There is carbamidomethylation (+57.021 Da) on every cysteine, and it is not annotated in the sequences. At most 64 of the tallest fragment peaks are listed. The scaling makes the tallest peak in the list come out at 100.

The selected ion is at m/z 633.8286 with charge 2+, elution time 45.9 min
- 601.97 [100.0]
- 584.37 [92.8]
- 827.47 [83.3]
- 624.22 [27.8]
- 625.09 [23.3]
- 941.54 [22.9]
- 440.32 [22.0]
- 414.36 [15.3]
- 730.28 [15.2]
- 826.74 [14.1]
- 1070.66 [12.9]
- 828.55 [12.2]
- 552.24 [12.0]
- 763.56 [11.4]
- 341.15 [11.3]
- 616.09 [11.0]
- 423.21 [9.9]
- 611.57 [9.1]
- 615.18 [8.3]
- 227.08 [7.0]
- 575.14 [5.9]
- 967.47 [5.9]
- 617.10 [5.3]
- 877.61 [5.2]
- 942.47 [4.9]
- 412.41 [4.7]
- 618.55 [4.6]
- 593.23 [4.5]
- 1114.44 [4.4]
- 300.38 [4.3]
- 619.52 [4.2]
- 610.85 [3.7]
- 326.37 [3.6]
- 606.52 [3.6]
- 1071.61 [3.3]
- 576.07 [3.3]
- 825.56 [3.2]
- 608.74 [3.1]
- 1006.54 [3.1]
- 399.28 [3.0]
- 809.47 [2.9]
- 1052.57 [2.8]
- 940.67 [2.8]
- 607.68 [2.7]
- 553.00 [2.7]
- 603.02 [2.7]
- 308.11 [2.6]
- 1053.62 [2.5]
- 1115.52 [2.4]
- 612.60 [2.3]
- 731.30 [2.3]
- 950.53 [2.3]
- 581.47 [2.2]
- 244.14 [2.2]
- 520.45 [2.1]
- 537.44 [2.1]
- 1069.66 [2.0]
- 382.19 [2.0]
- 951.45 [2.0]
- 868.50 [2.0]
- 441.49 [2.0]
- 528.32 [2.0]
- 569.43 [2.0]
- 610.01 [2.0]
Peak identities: 300.38: y2; 382.19: y3-NH3; 399.28: y3; 414.36: y7++; 423.21: b4-NH3; 440.32: b4; 441.49: b4 M+1; 528.32: y4-H2O; 537.44: b5; 584.37: y10++; 730.28: y6; 731.30: y6 M+1; 809.47: y7-H2O; 827.47: y7; 828.55: y7 M+1; 868.50: b8; 941.54: y8; 942.47: y8 M+1; 950.53: b9-NH3; 967.47: b9; 1052.57: y9-H2O; 1070.66: y9; 1071.61: y9 M+1; 1114.44: b10; 1115.52: b10 M+1
Rank 1: VPENPPSM(+15.99)VFK(+6.02)
Confidence: 95%
Modifications: oxidation on M8 and a heavy SILAC label on K11 | Molecular formula: C51[13C]6H89N13O17S | Monoisotopic mass: 1265.6421 Da | Precursor error: +0.4 ppm | Matched intensity: 51% | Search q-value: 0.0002 | Taxon: Mus musculus

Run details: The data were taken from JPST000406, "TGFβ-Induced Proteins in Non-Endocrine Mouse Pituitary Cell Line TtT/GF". Sample organism: Mus musculus. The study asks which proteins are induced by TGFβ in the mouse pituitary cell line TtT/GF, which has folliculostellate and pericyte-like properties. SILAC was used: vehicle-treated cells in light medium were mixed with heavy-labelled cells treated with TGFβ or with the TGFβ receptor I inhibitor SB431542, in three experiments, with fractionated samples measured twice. The sample: strain: TtT/GF; material: cultured cells; silac mix: vehicle (light) and TGFβ (heavy); fraction: fraction 12. The sample was digested using trypsin. Tandem mass spectra were obtained on LTQ Orbitrap. Fragments were measured at unit resolution, so match them within 0.5 m/z.